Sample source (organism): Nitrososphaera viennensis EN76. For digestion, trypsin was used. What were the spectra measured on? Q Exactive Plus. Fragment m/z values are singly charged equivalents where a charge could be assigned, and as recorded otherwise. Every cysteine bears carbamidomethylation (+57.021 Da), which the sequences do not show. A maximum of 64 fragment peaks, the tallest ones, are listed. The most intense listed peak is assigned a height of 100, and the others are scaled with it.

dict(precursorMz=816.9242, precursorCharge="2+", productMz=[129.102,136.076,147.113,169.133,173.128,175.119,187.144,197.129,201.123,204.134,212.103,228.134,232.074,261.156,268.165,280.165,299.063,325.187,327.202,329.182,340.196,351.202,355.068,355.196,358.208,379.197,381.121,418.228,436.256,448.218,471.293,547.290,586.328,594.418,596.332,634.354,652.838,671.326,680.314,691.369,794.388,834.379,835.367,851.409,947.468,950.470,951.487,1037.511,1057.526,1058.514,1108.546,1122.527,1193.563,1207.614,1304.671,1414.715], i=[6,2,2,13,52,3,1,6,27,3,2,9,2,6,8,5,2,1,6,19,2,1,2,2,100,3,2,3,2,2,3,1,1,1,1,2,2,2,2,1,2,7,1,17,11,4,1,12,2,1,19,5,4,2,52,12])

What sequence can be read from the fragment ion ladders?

The neutral mass of the precursor (m/z 816.9242, 2+) is 1631.834 Da.

Here is the y series, read from the C-terminus and starting from water plus a proton (19.018):
y1 147.113: +128.095 = K
y2 204.134: +57.021 = G
y3 261.156: +57.022 = G
y4 358.208: +97.052 = P
y5 471.293: +113.085 = L/I
y6 634.354: +163.061 = Y
y7 794.388: +160.034 = C(+57.02)
y8 851.409: +57.021 = G
y9 950.470: +99.061 = V
y10 1037.511: +87.041 = S
y11 1108.546: +71.035 = A
y12 1207.614: +99.068 = V
y13 1304.671: +97.057 = P
MH+ minus the last y ion: 328.17 = a gap of unknown composition

Stepping through the b ions from the N-terminus, beginning from a proton (1.007):
b2 201.123: +200.116 = perhaps L/I + S, or T + V (order unknown)
b3 329.182: +128.059 = Q

Reading, N- to C-terminus: <gap 200.116>QPVASVGCYLPGGK (unresolved stretches are given as masses). L = Leu or Ile.

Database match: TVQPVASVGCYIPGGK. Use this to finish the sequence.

200.116: TV, 200.116 by calculation
Peptide mass: 1631.834 Da (calculated).

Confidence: 99%
Peak annotations: 147.11 is y1, 204.13 is y2, 261.16 is y3, 358.21 is y4, 471.29 is y5, 634.35 is y6, 794.39 is y7, 851.41 is y8, 950.47 is y9, 1037.51 is y10, 1108.55 is y11, 1207.61 is y12, 1304.67 is y13, 652.84 is y13++, 201.12 is b2, 329.18 is b3, 129.10 is y1-H2O, 340.20 is y4-H2O, 834.38 is y8-NH3, 1414.72 is y14-H2O, 173.13 is a2, 169.13 is internal PV-CO, 197.13 is internal PV, 212.10 is internal PGG, 228.13 is internal VQ, 268.17 is internal PVA, 325.19 is internal VQP, 355.20 is internal PVAS, 381.12 is internal GCY, 136.08 is imm(Y)